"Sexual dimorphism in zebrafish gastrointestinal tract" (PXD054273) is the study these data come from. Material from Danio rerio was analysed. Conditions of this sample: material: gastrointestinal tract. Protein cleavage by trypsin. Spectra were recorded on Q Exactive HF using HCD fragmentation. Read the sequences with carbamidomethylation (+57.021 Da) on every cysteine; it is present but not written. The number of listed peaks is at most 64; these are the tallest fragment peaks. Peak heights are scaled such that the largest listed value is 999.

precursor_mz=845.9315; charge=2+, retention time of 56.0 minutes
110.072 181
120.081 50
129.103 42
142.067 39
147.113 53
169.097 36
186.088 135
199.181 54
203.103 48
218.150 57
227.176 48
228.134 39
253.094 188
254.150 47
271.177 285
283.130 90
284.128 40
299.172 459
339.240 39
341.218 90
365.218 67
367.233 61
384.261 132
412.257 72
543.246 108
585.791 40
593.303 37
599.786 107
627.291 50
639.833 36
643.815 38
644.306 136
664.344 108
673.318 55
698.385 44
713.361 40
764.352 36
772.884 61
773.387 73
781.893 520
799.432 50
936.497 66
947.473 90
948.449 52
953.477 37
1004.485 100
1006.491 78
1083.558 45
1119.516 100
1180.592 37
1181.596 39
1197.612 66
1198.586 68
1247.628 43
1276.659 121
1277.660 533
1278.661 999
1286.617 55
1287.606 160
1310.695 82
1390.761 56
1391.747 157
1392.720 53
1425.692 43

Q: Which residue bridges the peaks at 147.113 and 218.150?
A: A residue mass of 71.037, that of alanine (A), matches the observed gap of 71.037.

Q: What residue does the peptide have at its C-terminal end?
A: Lysine, symbol K.

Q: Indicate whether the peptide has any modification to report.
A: No, none.

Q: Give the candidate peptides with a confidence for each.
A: KHDLNFHTYGLFAK
Confidence: good

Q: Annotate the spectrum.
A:
m/z 110.072: immonium H
m/z 120.081: immonium F
m/z 129.103: y1-H2O
m/z 147.113: y1
m/z 218.150: y2
m/z 365.218: y3
m/z 698.385: y6
m/z 713.361: y12 2+
m/z 772.884: b13 2+
m/z 773.387: y13-NH3 2+
m/z 781.893: y13 2+
m/z 799.432: y7
m/z 936.497: y8
m/z 1083.558: y9
m/z 1180.592: y10-NH3
m/z 1181.596: y10-NH3 M+1
m/z 1197.612: y10
m/z 1310.695: y11
m/z 1425.692: y12

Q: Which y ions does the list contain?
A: y1, y2, y3, y6, y7, y8, y9, y10, y11, y12 and y13.